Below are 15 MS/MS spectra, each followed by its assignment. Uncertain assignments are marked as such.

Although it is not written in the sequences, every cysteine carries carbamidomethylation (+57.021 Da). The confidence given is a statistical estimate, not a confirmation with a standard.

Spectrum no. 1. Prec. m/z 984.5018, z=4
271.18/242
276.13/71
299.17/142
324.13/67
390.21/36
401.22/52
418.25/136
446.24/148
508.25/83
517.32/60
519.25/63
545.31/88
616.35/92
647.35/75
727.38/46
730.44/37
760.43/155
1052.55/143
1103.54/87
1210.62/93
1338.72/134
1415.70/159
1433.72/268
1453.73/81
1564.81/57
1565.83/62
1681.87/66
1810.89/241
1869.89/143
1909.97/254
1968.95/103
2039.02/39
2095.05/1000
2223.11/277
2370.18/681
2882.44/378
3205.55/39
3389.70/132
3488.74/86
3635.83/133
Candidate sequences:
1. AGGLFVAIGHEPNTSIFQGQVELDDKGYMVLKENTR with an M+1 precursor (99%)
From protein: Thioredoxin reductase (trxB, A0A060HHJ1)
Fragment matches:
271.18/242 a4
276.13/71 int(FQ)
299.17/142 b4
324.13/67 int(GHE)
390.21/36 y3
401.22/52 unassigned
418.25/136 a5
446.24/148 b5
508.25/83 unassigned
517.32/60 a6
519.25/63 y4
545.31/88 b6
616.35/92 b7
647.35/75 y5
727.38/46 y12++
730.44/37 unassigned
760.43/155 y6
1052.55/143 b11
1103.54/87 y19-NH3++
1210.62/93 y10
1338.72/134 y11
1415.70/159 unassigned
1433.72/268 b15-H2O
1453.73/81 unassigned
1564.81/57 b16
1565.83/62 b16 isotope
1681.87/66 y14
1810.89/241 y15
1869.89/143 unassigned
1909.97/254 y16
1968.95/103 unassigned
2039.02/39 unassigned
2095.05/1000 y18
2223.11/277 y19
2370.18/681 y20
2882.44/378 y25
3205.55/39 y28
3389.70/132 y30
3488.74/86 y31
3635.83/133 y32

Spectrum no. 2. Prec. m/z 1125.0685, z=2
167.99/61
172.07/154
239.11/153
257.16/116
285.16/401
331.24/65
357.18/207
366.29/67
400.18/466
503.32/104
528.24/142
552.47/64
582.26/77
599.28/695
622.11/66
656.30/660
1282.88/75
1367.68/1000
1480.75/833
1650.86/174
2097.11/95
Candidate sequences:
1. [Carbamyl]-GALDQAGIIGADSYEELTAALK (40%)
2. another sequence or form (60%)
Fragment matches:
167.99/61 unassigned
172.07/154 b2
239.11/153 unassigned
257.16/116 a3
285.16/401 b3
331.24/65 y3
357.18/207 int(LDQ)
366.29/67 unassigned
400.18/466 b4
503.32/104 y5
528.24/142 b5
552.47/64 unassigned
582.26/77 b6-NH3
599.28/695 b6
622.11/66 unassigned
656.30/660 b7
1282.88/75 unassigned
1367.68/1000 y13
1480.75/833 y14
1650.86/174 y16
2097.11/95 unassigned

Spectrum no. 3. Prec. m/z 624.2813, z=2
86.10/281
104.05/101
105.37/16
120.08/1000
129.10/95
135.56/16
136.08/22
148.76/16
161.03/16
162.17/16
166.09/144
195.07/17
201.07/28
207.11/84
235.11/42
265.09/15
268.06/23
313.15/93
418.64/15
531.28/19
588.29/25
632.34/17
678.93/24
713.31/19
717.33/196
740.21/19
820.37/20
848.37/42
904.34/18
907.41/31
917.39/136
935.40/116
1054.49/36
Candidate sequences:
1. RMATAGEMSFF (99%)
From protein: 50S ribosomal protein L10e (rpl10e, A0A060HGS7)
Fragment matches:
86.10/281 unassigned
104.05/101 Imm-M
105.37/16 unassigned
120.08/1000 Imm-F
129.10/95 unassigned
135.56/16 unassigned
136.08/22 unassigned
148.76/16 unassigned
161.03/16 unassigned
162.17/16 unassigned
166.09/144 y1
195.07/17 unassigned
201.07/28 unassigned
207.11/84 int(SF-CO)
235.11/42 int(SF)
265.09/15 unassigned
268.06/23 unassigned
313.15/93 y2
418.64/15 unassigned
531.28/19 b5
588.29/25 b6
632.34/17 unassigned
678.93/24 unassigned
713.31/19 unassigned
717.33/196 b7
740.21/19 unassigned
820.37/20 unassigned
848.37/42 b8
904.34/18 unassigned
907.41/31 a9
917.39/136 b9-H2O
935.40/116 b9
1054.49/36 unassigned

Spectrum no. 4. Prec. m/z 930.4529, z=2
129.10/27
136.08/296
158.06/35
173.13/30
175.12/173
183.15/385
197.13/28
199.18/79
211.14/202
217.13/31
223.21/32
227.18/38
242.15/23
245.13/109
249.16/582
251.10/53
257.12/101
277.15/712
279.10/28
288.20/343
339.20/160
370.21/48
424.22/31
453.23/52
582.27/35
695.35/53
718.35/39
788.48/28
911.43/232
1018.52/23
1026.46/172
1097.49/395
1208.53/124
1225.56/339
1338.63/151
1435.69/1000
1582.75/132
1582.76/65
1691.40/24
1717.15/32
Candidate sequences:
1. IYFPIQADSELEMFR with an M+1 precursor (99%)
From protein: Putative urease accessory protein UreE (ureE, A0A060HR96)
Fragment matches:
129.10/27 unassigned
136.08/296 Imm-Y
158.06/35 unassigned
173.13/30 unassigned
175.12/173 y1
183.15/385 int(PI-CO)
197.13/28 unassigned
199.18/79 unassigned
211.14/202 int(PI)
217.13/31 int(FP-CO)
223.21/32 unassigned
227.18/38 unassigned
242.15/23 int(IQ)
245.13/109 int(FP)
249.16/582 a2
251.10/53 unassigned
257.12/101 unassigned
277.15/712 b2
279.10/28 unassigned
288.20/343 unassigned
339.20/160 int(PIQ)
370.21/48 unassigned
424.22/31 b3
453.23/52 y3
582.27/35 y4
695.35/53 y5
718.35/39 y12++
788.48/28 unassigned
911.43/232 y7
1018.52/23 unassigned
1026.46/172 y8
1097.49/395 y9
1208.53/124 y10-NH3
1225.56/339 y10
1338.63/151 y11
1435.69/1000 y12
1582.75/132 unassigned
1582.76/65 y13
1691.40/24 unassigned
1717.15/32 unassigned

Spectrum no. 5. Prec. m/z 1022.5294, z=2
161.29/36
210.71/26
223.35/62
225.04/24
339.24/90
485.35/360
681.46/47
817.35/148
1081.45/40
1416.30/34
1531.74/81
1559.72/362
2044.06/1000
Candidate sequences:
1. WMRPMDYTPGQPVPLKK (90%)
From protein: 4Fe-4S ferredoxin iron-sulfur binding domain protein (NVIE_020610, A0A060HLF0)
Fragment matches:
161.29/36 unassigned
210.71/26 unassigned
223.35/62 unassigned
225.04/24 unassigned
339.24/90 int(PLK)
485.35/360 y4
681.46/47 y6
817.35/148 b6
1081.45/40 b8
1416.30/34 unassigned
1531.74/81 unassigned
1559.72/362 b13
2044.06/1000 prec

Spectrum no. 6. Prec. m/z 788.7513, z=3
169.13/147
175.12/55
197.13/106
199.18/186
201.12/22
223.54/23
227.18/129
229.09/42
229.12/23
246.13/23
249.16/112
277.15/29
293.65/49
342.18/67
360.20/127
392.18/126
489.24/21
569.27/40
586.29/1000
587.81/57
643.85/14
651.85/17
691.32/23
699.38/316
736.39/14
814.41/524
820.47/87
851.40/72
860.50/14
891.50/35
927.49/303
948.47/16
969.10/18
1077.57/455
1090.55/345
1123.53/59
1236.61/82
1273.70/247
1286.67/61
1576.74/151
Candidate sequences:
1. LLSGLAGHAAGEPVYIDIPEANR with an M+1 precursor (99%)
From protein: Acetyltransferase, GNAT family (NVIE_001960, A0A060HC91)
Fragment matches:
169.13/147 int(PV-CO)
175.12/55 y1
197.13/106 int(PV)
199.18/186 a2
201.12/22 int(LS)
223.54/23 unassigned
227.18/129 b2
229.09/42 unassigned
229.12/23 int(ID)
246.13/23 unassigned
249.16/112 int(YI-CO)
277.15/29 int(YI)
293.65/49 y5++
342.18/67 unassigned
360.20/127 y3
392.18/126 int(YID)
489.24/21 y4
569.27/40 y5-NH3
586.29/1000 y5
587.81/57 b13++
643.85/14 y11++
651.85/17 unassigned
691.32/23 unassigned
699.38/316 y6
736.39/14 unassigned
814.41/524 y7
820.47/87 b9
851.40/72 unassigned
860.50/14 unassigned
891.50/35 b10
927.49/303 y8
948.47/16 unassigned
969.10/18 unassigned
1077.57/455 b12
1090.55/345 y9
1123.53/59 unassigned
1236.61/82 unassigned
1273.70/247 b14
1286.67/61 y11
1576.74/151 unassigned

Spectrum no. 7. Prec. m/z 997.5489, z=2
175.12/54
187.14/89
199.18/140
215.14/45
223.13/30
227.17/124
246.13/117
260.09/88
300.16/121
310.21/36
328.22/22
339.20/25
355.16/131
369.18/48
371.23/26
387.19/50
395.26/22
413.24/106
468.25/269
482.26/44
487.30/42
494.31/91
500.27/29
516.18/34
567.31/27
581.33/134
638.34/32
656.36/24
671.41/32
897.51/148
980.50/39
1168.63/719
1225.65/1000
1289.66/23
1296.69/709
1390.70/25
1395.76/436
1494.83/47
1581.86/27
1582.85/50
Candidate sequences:
1. ADIISVVAGPSSPELAAGIAR (99%)
From protein: ribose-phosphate diphosphokinase (prs, A0A060HKY2)
Fragment matches:
175.12/54 y1
187.14/89 unassigned
199.18/140 int(II-CO)
215.14/45 unassigned
223.13/30 unassigned
227.17/124 int(II)
246.13/117 unassigned
260.09/88 unassigned
300.16/121 b3
310.21/36 unassigned
328.22/22 unassigned
339.20/25 unassigned
355.16/131 unassigned
369.18/48 int(PSSP)
371.23/26 unassigned
387.19/50 unassigned
395.26/22 unassigned
413.24/106 b4
468.25/269 unassigned
482.26/44 b5-H2O
487.30/42 y5
494.31/91 unassigned
500.27/29 b5
516.18/34 unassigned
567.31/27 unassigned
581.33/134 b6-H2O
638.34/32 unassigned
656.36/24 unassigned
671.41/32 y7
897.51/148 y9
980.50/39 unassigned
1168.63/719 y12
1225.65/1000 y13
1289.66/23 unassigned
1296.69/709 y14
1390.70/25 unassigned
1395.76/436 y15
1494.83/47 y16
1581.86/27 y17
1582.85/50 unassigned

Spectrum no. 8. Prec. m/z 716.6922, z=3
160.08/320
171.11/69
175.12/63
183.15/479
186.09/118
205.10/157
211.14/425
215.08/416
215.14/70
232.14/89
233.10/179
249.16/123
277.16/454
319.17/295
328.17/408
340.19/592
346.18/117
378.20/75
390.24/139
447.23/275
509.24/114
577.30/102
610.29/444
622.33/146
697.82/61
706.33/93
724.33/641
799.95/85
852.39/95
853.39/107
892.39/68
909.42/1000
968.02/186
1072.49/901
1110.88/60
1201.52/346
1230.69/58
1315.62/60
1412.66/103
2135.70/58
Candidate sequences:
1. MTLYILPLEYGQNYQSGR with an M+2 precursor (99%)
From protein: Uncharacterized protein (NVIE_026610, A0A060HP96)
Fragment matches:
160.08/320 unassigned
171.11/69 unassigned
175.12/63 y1
183.15/479 int(LP-CO)
186.09/118 int(GQ)
205.10/157 a2
211.14/425 int(LP)
215.08/416 b2-H2O
215.14/70 int(TL)
232.14/89 y2
233.10/179 b2
249.16/123 int(LY-CO)
277.16/454 int(LY)
319.17/295 y3
328.17/408 b3-H2O
340.19/592 int(PLE)
346.18/117 b3
378.20/75 int(TLY)
390.24/139 int(LYI)
447.23/275 y4
509.24/114 b4
577.30/102 unassigned
610.29/444 y5
622.33/146 b5
697.82/61 y12-NH3++
706.33/93 y12++
724.33/641 y6
799.95/85 unassigned
852.39/95 y7
853.39/107 y7 isotope
892.39/68 y8-NH3
909.42/1000 y8
968.02/186 unassigned
1072.49/901 y9
1110.88/60 unassigned
1201.52/346 y10
1230.69/58 unassigned
1315.62/60 unassigned
1412.66/103 unassigned
2135.70/58 unassigned

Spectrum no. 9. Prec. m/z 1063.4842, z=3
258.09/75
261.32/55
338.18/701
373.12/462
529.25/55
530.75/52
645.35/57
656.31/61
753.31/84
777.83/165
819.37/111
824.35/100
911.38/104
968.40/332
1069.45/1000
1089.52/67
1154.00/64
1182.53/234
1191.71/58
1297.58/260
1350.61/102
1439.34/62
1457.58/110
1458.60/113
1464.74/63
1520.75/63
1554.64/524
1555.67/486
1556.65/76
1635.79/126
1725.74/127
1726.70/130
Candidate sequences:
1. [Carbamyl]-AFKEHYPATYVIGNPCDITGSANADDYR (85%)
2. another sequence or form (15%)
From protein: CoA-binding protein (NVIE_003120, A0A060HMT2)
Fragment matches:
258.09/75 int(PC)
261.32/55 unassigned
338.18/701 y2
373.12/462 int(PCD)
529.25/55 unassigned
530.75/52 unassigned
645.35/57 unassigned
656.31/61 b5
753.31/84 y6
777.83/165 y14++
819.37/111 b6
824.35/100 y7
911.38/104 y8
968.40/332 y9
1069.45/1000 y10
1089.52/67 unassigned
1154.00/64 unassigned
1182.53/234 y11
1191.71/58 unassigned
1297.58/260 y12
1350.61/102 unassigned
1439.34/62 unassigned
1457.58/110 y13
1458.60/113 unassigned
1464.74/63 unassigned
1520.75/63 b13
1554.64/524 y14
1555.67/486 unassigned
1556.65/76 unassigned
1635.79/126 unassigned
1725.74/127 y16
1726.70/130 unassigned

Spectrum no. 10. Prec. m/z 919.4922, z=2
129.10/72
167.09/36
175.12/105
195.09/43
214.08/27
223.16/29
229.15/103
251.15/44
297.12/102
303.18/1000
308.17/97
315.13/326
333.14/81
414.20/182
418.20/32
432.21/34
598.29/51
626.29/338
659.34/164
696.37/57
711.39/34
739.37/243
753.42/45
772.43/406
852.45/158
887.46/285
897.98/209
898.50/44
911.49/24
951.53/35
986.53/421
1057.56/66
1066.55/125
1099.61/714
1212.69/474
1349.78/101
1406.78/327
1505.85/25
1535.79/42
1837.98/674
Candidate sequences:
1. [Carbamyl]-STTVGHLLVDLGAIDQR (75%)
2. another sequence or form (25%)
Fragment matches:
129.10/72 unassigned
167.09/36 int(GH-CO)
175.12/105 y1
195.09/43 int(GH)
214.08/27 b2-H2O
223.16/29 int(HL-CO)
229.15/103 unassigned
251.15/44 int(HL)
297.12/102 unassigned
303.18/1000 y2
308.17/97 int(GHL)
315.13/326 b3-H2O
333.14/81 b3
414.20/182 b4-H2O
418.20/32 y3
432.21/34 b4
598.29/51 a6
626.29/338 b6
659.34/164 y6
696.37/57 unassigned
711.39/34 unassigned
739.37/243 b7
753.42/45 y14++
772.43/406 y7
852.45/158 b8
887.46/285 y8
897.98/209 unassigned
898.50/44 unassigned
911.49/24 unassigned
951.53/35 b9
986.53/421 y9
1057.56/66 unassigned
1066.55/125 b10
1099.61/714 y10
1212.69/474 y11
1349.78/101 y12
1406.78/327 y13
1505.85/25 y14
1535.79/42 b15
1837.98/674 prec

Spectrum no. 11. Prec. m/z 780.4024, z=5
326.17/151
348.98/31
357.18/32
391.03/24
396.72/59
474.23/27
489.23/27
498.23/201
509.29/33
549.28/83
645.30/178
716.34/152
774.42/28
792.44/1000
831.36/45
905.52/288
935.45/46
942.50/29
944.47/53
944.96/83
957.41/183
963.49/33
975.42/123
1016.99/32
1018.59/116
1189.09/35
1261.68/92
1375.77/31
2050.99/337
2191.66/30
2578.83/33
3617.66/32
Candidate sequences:
1. REPDFADGSLTENTRVVYPLDFIDGAIIPSVAGHPK with an M+1 precursor (90%)
From protein: Phosphoenolpyruvate carboxykinase (ATP) (pckA, A0A060HP76)
Fragment matches:
326.17/151 int(PLD)
348.98/31 unassigned
357.18/32 int(IDGA)
391.03/24 unassigned
396.72/59 y8++
474.23/27 unassigned
489.23/27 int(YPLD)
498.23/201 b4
509.29/33 y5
549.28/83 int(PSVAGH)
645.30/178 b5
716.34/152 b6
774.42/28 y8-H2O
792.44/1000 y8
831.36/45 b7
905.52/288 y9
935.45/46 b17-H2O++
942.50/29 unassigned
944.47/53 b17++
944.96/83 unassigned
957.41/183 b9-H2O
963.49/33 unassigned
975.42/123 b9
1016.99/32 b18-H2O++
1018.59/116 y10
1189.09/35 unassigned
1261.68/92 y13
1375.77/31 unassigned
2050.99/337 b18
2191.66/30 unassigned
2578.83/33 unassigned
3617.66/32 unassigned

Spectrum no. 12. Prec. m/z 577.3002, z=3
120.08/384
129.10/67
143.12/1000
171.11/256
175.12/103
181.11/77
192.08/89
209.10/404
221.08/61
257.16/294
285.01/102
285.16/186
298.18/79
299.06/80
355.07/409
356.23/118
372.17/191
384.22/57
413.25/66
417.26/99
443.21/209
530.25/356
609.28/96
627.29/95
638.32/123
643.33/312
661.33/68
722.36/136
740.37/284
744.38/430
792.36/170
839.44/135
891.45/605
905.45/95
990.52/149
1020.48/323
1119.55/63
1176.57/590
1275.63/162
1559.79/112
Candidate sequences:
1. AHYAPSLVFTISHMR (99%)
From protein: Putative membrane alanyl aminopeptidase (NVIE_018390, A0A060HHL3)
Fragment matches:
120.08/384 Imm-F
129.10/67 unassigned
143.12/1000 unassigned
171.11/256 unassigned
175.12/103 y1
181.11/77 a2
192.08/89 unassigned
209.10/404 b2
221.08/61 unassigned
257.16/294 unassigned
285.01/102 unassigned
285.16/186 unassigned
298.18/79 int(PSL)
299.06/80 unassigned
355.07/409 unassigned
356.23/118 unassigned
372.17/191 b3
384.22/57 unassigned
413.25/66 unassigned
417.26/99 unassigned
443.21/209 unassigned
530.25/356 y4
609.28/96 b6-H2O
627.29/95 b6
638.32/123 unassigned
643.33/312 y5
661.33/68 unassigned
722.36/136 b7-H2O
740.37/284 b7
744.38/430 y6
792.36/170 unassigned
839.44/135 b8
891.45/605 y7
905.45/95 unassigned
990.52/149 y8
1020.48/323 unassigned
1119.55/63 unassigned
1176.57/590 unassigned
1275.63/162 unassigned
1559.79/112 unassigned

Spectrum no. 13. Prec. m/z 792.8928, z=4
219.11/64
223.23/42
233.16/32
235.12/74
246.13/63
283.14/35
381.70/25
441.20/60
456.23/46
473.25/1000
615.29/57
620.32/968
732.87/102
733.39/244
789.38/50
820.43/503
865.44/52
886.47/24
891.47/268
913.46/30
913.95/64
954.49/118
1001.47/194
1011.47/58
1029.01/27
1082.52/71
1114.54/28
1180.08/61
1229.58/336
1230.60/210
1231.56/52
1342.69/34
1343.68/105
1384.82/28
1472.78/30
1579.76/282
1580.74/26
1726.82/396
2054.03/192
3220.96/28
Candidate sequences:
1. FADEGRIPDIDIVFDGADQIDGRFNMIK with an M+1 precursor (90%)
From protein: Ribose 5-phosphate isomerase A (rpiA, A0A060HME7)
Fragment matches:
219.11/64 b2
223.23/42 unassigned
233.16/32 unassigned
235.12/74 unassigned
246.13/63 unassigned
283.14/35 unassigned
381.70/25 unassigned
441.20/60 int(PDID)
456.23/46 unassigned
473.25/1000 unassigned
615.29/57 b11++
620.32/968 unassigned
732.87/102 y13++
733.39/244 unassigned
789.38/50 b7
820.43/503 unassigned
865.44/52 unassigned
886.47/24 unassigned
891.47/268 unassigned
913.46/30 y16++
913.95/64 unassigned
954.49/118 unassigned
1001.47/194 b9
1011.47/58 unassigned
1029.01/27 unassigned
1082.52/71 unassigned
1114.54/28 b10
1180.08/61 unassigned
1229.58/336 b11
1230.60/210 unassigned
1231.56/52 unassigned
1342.69/34 unassigned
1343.68/105 unassigned
1384.82/28 unassigned
1472.78/30 unassigned
1579.76/282 y14
1580.74/26 unassigned
1726.82/396 y15
2054.03/192 y18
3220.96/28 unassigned

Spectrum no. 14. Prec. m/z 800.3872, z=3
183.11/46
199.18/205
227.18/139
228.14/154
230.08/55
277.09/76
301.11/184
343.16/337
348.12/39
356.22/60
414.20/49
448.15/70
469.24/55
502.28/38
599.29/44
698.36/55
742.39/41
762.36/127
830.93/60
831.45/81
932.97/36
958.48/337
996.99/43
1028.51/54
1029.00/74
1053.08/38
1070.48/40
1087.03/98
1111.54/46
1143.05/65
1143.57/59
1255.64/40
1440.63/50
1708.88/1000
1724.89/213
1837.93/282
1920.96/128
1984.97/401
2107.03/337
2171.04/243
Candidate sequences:
1. INDAM[Oxidation]EPEARPTVPVMENNVR with an M+1 precursor (99%)
From protein: Thioredoxin domain-containing protein (NVIE_011030, A0A060HQ75)
Fragment matches:
183.11/46 unassigned
199.18/205 unassigned
227.18/139 unassigned
228.14/154 b2
230.08/55 int(ND)
277.09/76 int(M[Oxidation]E)
301.11/184 int(NDA)
343.16/337 b3
348.12/39 int(AM[Oxidation]E)
356.22/60 unassigned
414.20/49 b4
448.15/70 unassigned
469.24/55 unassigned
502.28/38 y4
599.29/44 unassigned
698.36/55 unassigned
742.39/41 unassigned
762.36/127 y6
830.93/60 unassigned
831.45/81 unassigned
932.97/36 unassigned
958.48/337 y8
996.99/43 unassigned
1028.51/54 y18++
1029.00/74 unassigned
1053.08/38 unassigned
1070.48/40 unassigned
1087.03/98 unassigned
1111.54/46 unassigned
1143.05/65 y20++
1143.57/59 unassigned
1255.64/40 y11
1440.63/50 unassigned
1708.88/1000 y15
1724.89/213 unassigned
1837.93/282 y16
1920.96/128 y17-CH4SO
1984.97/401 y17
2107.03/337 y19-CH4SO
2171.04/243 y19

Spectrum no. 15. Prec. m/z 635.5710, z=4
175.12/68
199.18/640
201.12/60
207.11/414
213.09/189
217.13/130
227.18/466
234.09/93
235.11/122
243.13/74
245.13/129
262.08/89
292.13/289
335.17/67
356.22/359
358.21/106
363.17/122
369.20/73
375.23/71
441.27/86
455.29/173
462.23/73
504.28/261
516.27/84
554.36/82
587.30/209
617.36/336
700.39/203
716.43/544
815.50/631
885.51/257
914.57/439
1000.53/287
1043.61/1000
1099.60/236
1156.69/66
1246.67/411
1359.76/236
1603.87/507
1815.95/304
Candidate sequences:
1. AYGAVCTPDPFLFVDGKLAFHGR with an M+1 precursor (99%)
From protein: Thioredoxin domain-containing protein (NVIE_011030, A0A060HQ75)
Fragment matches:
175.12/68 y1
199.18/640 unassigned
201.12/60 unassigned
207.11/414 a2
213.09/189 unassigned
217.13/130 unassigned
227.18/466 unassigned
234.09/93 unassigned
235.11/122 b2
243.13/74 unassigned
245.13/129 unassigned
262.08/89 unassigned
292.13/289 b3
335.17/67 a4
356.22/359 unassigned
358.21/106 int(PFL)
363.17/122 b4
369.20/73 y3
375.23/71 unassigned
441.27/86 unassigned
455.29/173 unassigned
462.23/73 b5
504.28/261 unassigned
516.27/84 y4
554.36/82 unassigned
587.30/209 y5
617.36/336 unassigned
700.39/203 y6
716.43/544 unassigned
815.50/631 unassigned
885.51/257 y8
914.57/439 unassigned
1000.53/287 y9
1043.61/1000 unassigned
1099.60/236 y10
1156.69/66 unassigned
1246.67/411 y11
1359.76/236 y12
1603.87/507 y14
1815.95/304 y16

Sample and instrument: Species of origin: Nitrososphaera viennensis EN76. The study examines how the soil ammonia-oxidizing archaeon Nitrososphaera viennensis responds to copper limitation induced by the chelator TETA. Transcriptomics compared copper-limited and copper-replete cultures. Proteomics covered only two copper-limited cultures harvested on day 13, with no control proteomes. Digestion protease: trypsin. Instrument | Q Exactive Plus. Fragment m/z values are singly charged equivalents where a charge could be assigned, and as recorded otherwise.